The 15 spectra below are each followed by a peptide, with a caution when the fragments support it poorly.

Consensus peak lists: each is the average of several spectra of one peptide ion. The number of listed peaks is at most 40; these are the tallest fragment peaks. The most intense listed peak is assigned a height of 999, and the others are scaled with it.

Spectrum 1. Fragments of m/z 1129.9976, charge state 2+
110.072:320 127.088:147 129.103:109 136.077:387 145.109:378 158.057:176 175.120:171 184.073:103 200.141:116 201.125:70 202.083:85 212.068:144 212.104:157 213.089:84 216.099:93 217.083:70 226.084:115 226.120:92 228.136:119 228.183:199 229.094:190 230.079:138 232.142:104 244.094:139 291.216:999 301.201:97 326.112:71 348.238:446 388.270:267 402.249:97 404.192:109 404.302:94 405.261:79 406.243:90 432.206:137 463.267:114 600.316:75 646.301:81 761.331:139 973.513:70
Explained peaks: {"immonium Y": 136.077, "whole tag": 145.109, "b1": 232.142, "y1": 291.216, "y2": 348.238, "b3-H3PO4": 432.206, "y3": 463.267, "b5-H3PO4": 646.301, "b6-H3PO4": 761.331}
Rank 1: [iTRAQ4plex]-SMS[Phospho]VDDFVNNNSYVDGK[iTRAQ4plex]
Assignment confidence: 85%
Other contenders: [iTRAQ4plex]-S[Phospho]MSVDDFVNNNSYVDGK[iTRAQ4plex] [5%]
Mods: an iTRAQ 4-plex tag on the N-terminus, phosphorylation on S3 and an iTRAQ 4-plex tag on K17

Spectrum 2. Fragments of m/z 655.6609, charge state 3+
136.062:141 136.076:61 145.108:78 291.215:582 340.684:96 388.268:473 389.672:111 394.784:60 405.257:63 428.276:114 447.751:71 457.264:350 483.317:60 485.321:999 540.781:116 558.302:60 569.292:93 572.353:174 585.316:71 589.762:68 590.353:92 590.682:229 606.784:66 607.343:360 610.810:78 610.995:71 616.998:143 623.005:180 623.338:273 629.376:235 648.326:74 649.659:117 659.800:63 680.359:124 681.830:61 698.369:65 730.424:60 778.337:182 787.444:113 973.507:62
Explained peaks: {"whole tag": 145.108, "y1": 291.215, "y2": 388.268, "b6-H2O++": 389.672, "b8-H3PO4++": 447.751, "b3-H3PO4": 457.264, "y3": 485.321, "b10-H3PO4++": 540.781, "b11-H3PO4++": 569.292, "y4": 572.353, "y11++": 585.316, "prec-H3PO4+++": 623.005, "prec-H3PO4+++ M+1": 623.338, "y5": 629.376, "b13-H3PO4++": 648.326, "prec-H2O+++": 649.659, "b12-H2O++": 659.800, "b6-H3PO4": 698.369, "y6": 730.424, "b6-H2O": 778.337, "y7": 787.444, "y9": 973.507}
Rank 1: [iTRAQ4plex]-SRS[Phospho]PGSPVGEGTGSPPK[iTRAQ4plex]
Assignment confidence: 80%
Other contenders: [iTRAQ4plex]-SRSPGS[Phospho]PVGEGTGSPPK[iTRAQ4plex] [10%]; [iTRAQ4plex]-S[Phospho]RSPGSPVGEGTGSPPK[iTRAQ4plex] [5%]

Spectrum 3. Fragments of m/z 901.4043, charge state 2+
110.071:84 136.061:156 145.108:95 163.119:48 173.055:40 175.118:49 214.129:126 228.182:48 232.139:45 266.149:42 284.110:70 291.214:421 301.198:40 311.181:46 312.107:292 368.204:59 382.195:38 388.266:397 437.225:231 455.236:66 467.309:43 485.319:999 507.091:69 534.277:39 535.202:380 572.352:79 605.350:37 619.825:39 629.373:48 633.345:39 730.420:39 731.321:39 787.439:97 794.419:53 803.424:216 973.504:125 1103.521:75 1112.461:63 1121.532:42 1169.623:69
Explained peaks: {"whole tag": 145.108, "a1": 284.110, "y1": 291.214, "b2-H3PO4": 311.181, "b1": 312.107, "b3-H3PO4": 368.204, "y2": 388.266, "y3-H2O": 467.309, "y3": 485.319, "b4-H3PO4": 535.202, "y4": 572.352, "y12-H3PO4++": 619.825, "y5": 629.373, "y6": 730.420, "b6-H3PO4": 731.321, "y7": 787.439, "y9": 973.504, "y11": 1169.623}
Rank 1: [iTRAQ4plex]-S[Phospho]PGS[Phospho]PVGEGTGSPPK[iTRAQ4plex]
Assignment confidence: 99%
Mods: an iTRAQ 4-plex tag on the N-terminus, phosphorylation on S1, phosphorylation on S4 and an iTRAQ 4-plex tag on K15

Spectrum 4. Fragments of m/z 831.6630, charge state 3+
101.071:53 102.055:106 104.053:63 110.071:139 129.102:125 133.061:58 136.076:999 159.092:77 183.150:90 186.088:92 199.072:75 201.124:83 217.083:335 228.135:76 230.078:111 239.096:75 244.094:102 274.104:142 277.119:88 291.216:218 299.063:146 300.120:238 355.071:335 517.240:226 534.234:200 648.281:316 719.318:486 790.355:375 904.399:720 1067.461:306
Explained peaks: {"immonium E": 102.055, "immonium M": 104.053, "immonium Y": 136.076, "internal AN": 186.088, "y2-H3PO4": 217.083, "internal ND": 230.078, "internal EN": 244.094, "internal FE": 277.119, "b3": 517.240, "b4": 648.281, "b5": 719.318, "b6": 790.355, "b7": 904.399, "b8": 1067.461}
Rank 1: [iTRAQ4plex]-NEEMAANYLFENMNDFTS[Phospho]E
Assignment confidence: 75%
Other contenders: [iTRAQ4plex]-NEEMAANYLFENMNDFT[Phospho]SE [15%]

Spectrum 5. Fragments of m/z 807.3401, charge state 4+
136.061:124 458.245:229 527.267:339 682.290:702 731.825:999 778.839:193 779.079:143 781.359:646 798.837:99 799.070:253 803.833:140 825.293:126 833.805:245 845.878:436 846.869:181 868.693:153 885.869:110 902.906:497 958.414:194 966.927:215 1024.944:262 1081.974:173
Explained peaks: {"b3": 458.245, "b4-H3PO4": 527.267, "y12++": 682.290, "y13++": 731.825, "y14++": 781.359, "y15++": 845.878, "y16++": 902.906, "y17-NH3++": 958.414, "y17++": 966.927}
Rank 1: [iTRAQ4plex]-NAQS[Phospho]PNNDNDQNEVVGANEREDDSTNR
Assignment confidence: 90%
Mods: an iTRAQ 4-plex tag on the N-terminus and phosphorylation on S4

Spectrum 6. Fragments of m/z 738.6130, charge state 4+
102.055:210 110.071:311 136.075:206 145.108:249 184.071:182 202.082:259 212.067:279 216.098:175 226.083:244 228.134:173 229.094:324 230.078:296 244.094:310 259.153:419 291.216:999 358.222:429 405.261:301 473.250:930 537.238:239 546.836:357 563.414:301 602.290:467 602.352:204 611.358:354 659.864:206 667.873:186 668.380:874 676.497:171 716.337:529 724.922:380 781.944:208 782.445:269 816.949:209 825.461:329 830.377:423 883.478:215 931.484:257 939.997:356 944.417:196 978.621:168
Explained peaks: {"immonium E": 102.055, "whole tag": 145.108, "internal SN-H2O": 184.071, "internal SN": 202.082, "internal TN": 216.098, "internal EN-H2O": 226.083, "internal NL": 228.134, "internal NN": 229.094, "internal ND": 230.078, "internal EN": 244.094, "b1": 259.153, "y1": 291.216, "b2": 358.222, "b3": 473.250, "y7++": 546.836, "y2": 563.414, "b4": 602.290, "y8-H2O++": 602.352, "y8++": 611.358, "y9-NH3++": 659.864, "y9++": 668.380, "y3": 676.497, "b5": 716.337, "y10++": 724.922, "y11++": 781.944, "y11++ M+1": 782.445, "y12-NH3++": 816.949, "y12++": 825.461, "b6": 830.377, "y14-NH3++": 931.484, "y14++": 939.997, "b7": 944.417, "y6": 978.621}
Rank 1: [iTRAQ4plex]-NVDENNNENDSNLNENSTNLK[iTRAQ4plex]K[iTRAQ4plex]
Assignment confidence: 99%
Mods: an iTRAQ 4-plex tag on the N-terminus, an iTRAQ 4-plex tag on K21 and an iTRAQ 4-plex tag on K22

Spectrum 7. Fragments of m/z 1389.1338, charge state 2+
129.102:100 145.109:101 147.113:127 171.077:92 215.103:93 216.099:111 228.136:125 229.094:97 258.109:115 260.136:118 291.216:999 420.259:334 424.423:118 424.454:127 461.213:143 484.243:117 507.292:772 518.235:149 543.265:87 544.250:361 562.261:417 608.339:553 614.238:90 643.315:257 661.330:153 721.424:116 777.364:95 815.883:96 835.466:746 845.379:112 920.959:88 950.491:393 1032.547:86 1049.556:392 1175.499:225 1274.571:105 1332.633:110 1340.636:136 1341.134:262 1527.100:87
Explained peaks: {"whole tag": 145.109, "internal VD": 215.103, "internal NT": 216.099, "internal NL": 228.136, "y1": 291.216, "y2": 420.259, "y3": 507.292, "b4-H2O": 543.265, "b4-NH3": 544.250, "y4": 608.339, "b5-NH3": 643.315, "y5": 721.424, "y6": 835.466, "b7-NH3": 845.379, "y7": 950.491, "y8": 1049.556}
Rank 1: [iTRAQ4plex]-NSNTVDSS[Phospho]ENVEEVVDNLTSEK[iTRAQ4plex]
Assignment confidence: 45%
Other contenders: [iTRAQ4plex]-NSNTVDS[Phospho]SENVEEVVDNLTSEK[iTRAQ4plex] [25%]; [iTRAQ4plex]-NSNT[Phospho]VDSSENVEEVVDNLTSEK[iTRAQ4plex] [10%]; [iTRAQ4plex]-NS[Phospho]NTVDSSENVEEVVDNLTSEK[iTRAQ4plex] [5%]

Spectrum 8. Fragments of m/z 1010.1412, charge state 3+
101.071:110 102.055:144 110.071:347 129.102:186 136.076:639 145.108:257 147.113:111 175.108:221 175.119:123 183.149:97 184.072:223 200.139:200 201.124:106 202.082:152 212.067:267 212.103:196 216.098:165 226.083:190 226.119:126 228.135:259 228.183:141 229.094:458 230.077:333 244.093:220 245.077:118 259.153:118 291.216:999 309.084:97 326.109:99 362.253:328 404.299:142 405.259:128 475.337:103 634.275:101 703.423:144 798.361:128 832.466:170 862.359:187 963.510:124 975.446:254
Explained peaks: {"immonium E": 102.055, "whole tag": 145.108, "b1": 259.153, "y1": 291.216, "y2": 362.253, "y3": 475.337, "b4": 634.275, "y5": 703.423, "b6-CH4SO": 798.361, "y6": 832.466, "b6": 862.359, "y7": 963.510, "b7": 975.446}
Rank 1: [iTRAQ4plex]-NM[Oxidation]NNNNIGNNNTTVFENMENNLAK[iTRAQ4plex]
Assignment confidence: 90%
Mods: an iTRAQ 4-plex tag on the N-terminus, oxidation on M2 and an iTRAQ 4-plex tag on K24

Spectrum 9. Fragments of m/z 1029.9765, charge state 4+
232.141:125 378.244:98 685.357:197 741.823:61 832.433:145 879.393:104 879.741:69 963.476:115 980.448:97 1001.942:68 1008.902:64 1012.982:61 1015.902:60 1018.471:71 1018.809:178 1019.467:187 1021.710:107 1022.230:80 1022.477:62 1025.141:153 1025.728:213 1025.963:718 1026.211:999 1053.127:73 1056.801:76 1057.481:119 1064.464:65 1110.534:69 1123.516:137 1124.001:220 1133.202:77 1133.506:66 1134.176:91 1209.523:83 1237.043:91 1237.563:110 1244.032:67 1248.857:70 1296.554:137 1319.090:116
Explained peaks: {"b1": 232.141, "y2": 378.244, "b5": 685.357, "b6": 832.433, "b7": 963.476, "b22+++": 980.448, "b23+++": 1018.471, "b23+++ M+1": 1018.809, "prec-NH3++++": 1025.728, "prec-NH3++++ M+1": 1025.963, "prec-NH3++++ M+2": 1026.211, "y16-NH3++": 1057.481, "y8": 1064.464, "b8": 1110.534}
Rank 1: [iTRAQ4plex]-SPENLFMFDQEYNINEDHK[iTRAQ4plex]GEINNNDNDNSK[iTRAQ4plex]
Assignment confidence: 90%
Mods: an iTRAQ 4-plex tag on the N-terminus, an iTRAQ 4-plex tag on K19 and an iTRAQ 4-plex tag on K31

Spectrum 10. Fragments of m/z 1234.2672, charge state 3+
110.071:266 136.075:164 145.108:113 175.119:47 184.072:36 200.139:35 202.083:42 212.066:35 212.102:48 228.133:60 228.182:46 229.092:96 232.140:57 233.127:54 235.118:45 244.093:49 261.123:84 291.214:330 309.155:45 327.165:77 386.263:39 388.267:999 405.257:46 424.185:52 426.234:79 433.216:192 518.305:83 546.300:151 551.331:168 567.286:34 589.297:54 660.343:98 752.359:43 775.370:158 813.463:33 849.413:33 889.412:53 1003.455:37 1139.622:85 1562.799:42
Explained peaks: {"immonium H": 110.071, "immonium Y": 136.075, "whole tag": 145.108, "internal SN-H2O": 184.072, "internal NL-CO": 200.139, "internal SN": 202.083, "internal NL": 228.133, "internal NN": 229.092, "b1": 232.140, "internal PY-CO": 233.127, "internal HP": 235.118, "internal PY": 261.123, "y1": 291.214, "internal PTQ-H2O": 309.155, "internal PTQ": 327.165, "y2": 388.267, "internal PYY": 424.185, "internal PTQV": 426.234, "b3": 433.216, "a4": 518.305, "b4": 546.300, "y3": 551.331, "internal PTQVY": 589.297, "b5": 660.343, "internal PTQVYY": 752.359, "b6": 775.370, "y5": 813.463, "b7": 889.412, "b8": 1003.455, "y8": 1139.622, "y11": 1562.799}
Rank 1: [iTRAQ4plex]-SSNLNDNNNNNLNGTTGLHPYYPTQVYYPK[iTRAQ4plex]
Assignment confidence: 90%
Mods: an iTRAQ 4-plex tag on the N-terminus and an iTRAQ 4-plex tag on K30

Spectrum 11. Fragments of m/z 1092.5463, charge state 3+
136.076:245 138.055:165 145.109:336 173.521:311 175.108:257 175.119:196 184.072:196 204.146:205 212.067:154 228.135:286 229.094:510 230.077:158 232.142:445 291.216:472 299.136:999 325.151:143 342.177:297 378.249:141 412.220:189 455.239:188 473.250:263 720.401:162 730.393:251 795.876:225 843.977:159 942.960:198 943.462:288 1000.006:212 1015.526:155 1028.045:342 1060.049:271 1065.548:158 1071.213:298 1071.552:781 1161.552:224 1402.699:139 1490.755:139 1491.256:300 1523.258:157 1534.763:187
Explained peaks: {"whole tag": 145.109, "y1": 175.119, "a1": 204.146, "b1": 232.142, "b4-H2O": 455.239, "b4": 473.250, "y16-CH4SO++": 1028.045, "y16++": 1060.049, "prec-CH4SO+++": 1071.213, "prec-CH4SO+++ M+1": 1071.552, "y10-CH4SO": 1161.552, "y12-CH4SO": 1402.699}
Rank 1: [iTRAQ4plex]-SPGSPVGEGTGSPPK[iTRAQ4plex]WQIGEQEFEALM[Oxidation]R
Assignment confidence: 45%
Other contenders: [iTRAQ4plex]-SPGSPVGEGTGSPPK[iTRAQ4plex]W[Oxidation]QIGEQEFEALMR [15%]

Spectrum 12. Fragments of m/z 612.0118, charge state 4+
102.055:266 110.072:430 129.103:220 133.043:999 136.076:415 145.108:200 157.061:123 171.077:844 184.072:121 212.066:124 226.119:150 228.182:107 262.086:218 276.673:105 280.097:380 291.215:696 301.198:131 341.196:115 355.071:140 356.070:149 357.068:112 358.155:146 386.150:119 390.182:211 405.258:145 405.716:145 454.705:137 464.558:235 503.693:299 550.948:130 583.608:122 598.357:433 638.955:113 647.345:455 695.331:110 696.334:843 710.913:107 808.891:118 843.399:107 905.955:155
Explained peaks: {"y1-H2O": 102.055, "immonium C(cam)": 133.043, "whole tag": 145.108, "internal PAG": 226.119, "y2-H2O": 262.086, "y2": 280.097, "internal PAGC[Carbamidomethyl]": 386.150, "b5-H3PO4++": 390.182, "b6-H3PO4++": 454.705, "b8+++": 464.558, "b6++": 503.693, "b8-H3PO4++": 647.345, "b8++": 696.334, "b11++": 808.891}
Rank 1: [iTRAQ4plex]-RLS[Phospho]S[Phospho]EEIK[iTRAQ4plex]PAGC[Carbamidomethyl]C[Carbamidomethyl]SAAC[Carbamidomethyl]T
Assignment confidence: 90%
Mods: an iTRAQ 4-plex tag on the N-terminus, phosphorylation on S3, phosphorylation on S4, an iTRAQ 4-plex tag on K8, carbamidomethylation on C12, carbamidomethylation on C13 and carbamidomethylation on C17

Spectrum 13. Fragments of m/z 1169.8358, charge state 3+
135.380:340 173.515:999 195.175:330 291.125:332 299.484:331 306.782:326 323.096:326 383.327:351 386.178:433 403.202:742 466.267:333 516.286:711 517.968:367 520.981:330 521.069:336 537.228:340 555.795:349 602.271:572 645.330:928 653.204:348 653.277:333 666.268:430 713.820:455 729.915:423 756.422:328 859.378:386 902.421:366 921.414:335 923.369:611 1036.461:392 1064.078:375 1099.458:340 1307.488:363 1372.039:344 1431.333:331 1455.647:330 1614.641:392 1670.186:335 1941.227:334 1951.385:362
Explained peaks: {"y3-NH3": 386.178, "y3": 403.202, "y4": 516.286, "b3": 537.228, "b4-CH4SO": 602.271, "y5": 645.330, "b4": 666.268, "b7-CH4SO": 859.378, "y7": 902.421, "b7": 923.369, "b8": 1036.461}
Rank 1: [iTRAQ4plex]-M[Oxidation]MNEGAEIQM[Oxidation]NQGGNVDSHEQEQEEINNR
Assignment confidence: 55%
Other contenders: [iTRAQ4plex]-MM[Oxidation]NEGAEIQM[Oxidation]NQGGNVDSHEQEQEEINNR [30%]

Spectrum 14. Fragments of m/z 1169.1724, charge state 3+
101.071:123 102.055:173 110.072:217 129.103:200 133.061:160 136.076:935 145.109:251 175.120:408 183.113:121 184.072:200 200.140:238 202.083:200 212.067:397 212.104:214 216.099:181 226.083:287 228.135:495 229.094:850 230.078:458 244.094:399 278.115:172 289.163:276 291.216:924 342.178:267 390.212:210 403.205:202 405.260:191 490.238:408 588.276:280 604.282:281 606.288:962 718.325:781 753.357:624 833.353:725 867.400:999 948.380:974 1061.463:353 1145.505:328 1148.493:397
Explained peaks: {"immonium E": 102.055, "immonium Y": 136.076, "whole tag": 145.109, "y1": 175.120, "internal NS-H2O": 184.072, "internal LN-CO": 200.140, "internal NS": 202.083, "internal LN": 228.135, "internal NN": 229.094, "internal ND": 230.078, "internal NY": 278.115, "y2": 289.163, "internal LNN": 342.178, "b3": 390.212, "y3": 403.205, "y4": 490.238, "b5-H2O": 588.276, "y5": 604.282, "b5": 606.288, "y6": 718.325, "b6": 753.357, "y7": 833.353, "b7": 867.400, "y8": 948.380, "y9": 1061.463, "y10": 1148.493}
Rank 1: [iTRAQ4plex]-SASSEFNYNMNDGLNNLNNNSIDDNNSNNR
Assignment confidence: 90%
Mods: an iTRAQ 4-plex tag on the N-terminus

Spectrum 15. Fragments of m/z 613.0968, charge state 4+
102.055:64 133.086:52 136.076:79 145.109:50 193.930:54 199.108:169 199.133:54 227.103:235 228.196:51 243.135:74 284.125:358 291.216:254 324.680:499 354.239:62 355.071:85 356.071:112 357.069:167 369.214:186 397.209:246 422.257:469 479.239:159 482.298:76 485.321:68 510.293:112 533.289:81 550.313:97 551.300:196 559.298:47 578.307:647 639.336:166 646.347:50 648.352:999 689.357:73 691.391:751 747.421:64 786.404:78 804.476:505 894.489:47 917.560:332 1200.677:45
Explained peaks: {"immonium E": 102.055, "immonium Y": 136.076, "whole tag": 145.109, "internal PE-CO": 199.108, "internal PE": 227.103, "internal IE": 243.135, "internal PEG": 284.125, "y1": 291.216, "y4++": 324.680, "internal LPEG": 397.209, "y2": 422.257, "b3": 479.239, "internal PEGLI": 510.293, "y3-H2O": 533.289, "a4": 550.313, "y3": 551.300, "b4": 578.307, "internal PEGLIE": 639.336, "y4": 648.352, "b5": 691.391, "y5": 747.421, "b6": 804.476, "y6": 894.489, "b7": 917.560, "b10": 1200.677}
Rank 1: [iTRAQ4plex]-NYGVILLPEGLIEFVPEMK[iTRAQ4plex]
Assignment confidence: 99%
Mods: an iTRAQ 4-plex tag on the N-terminus and an iTRAQ 4-plex tag on K19

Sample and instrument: The origin of the sample is Plasmodium falciparum. MS2 fragmentation method: HCD.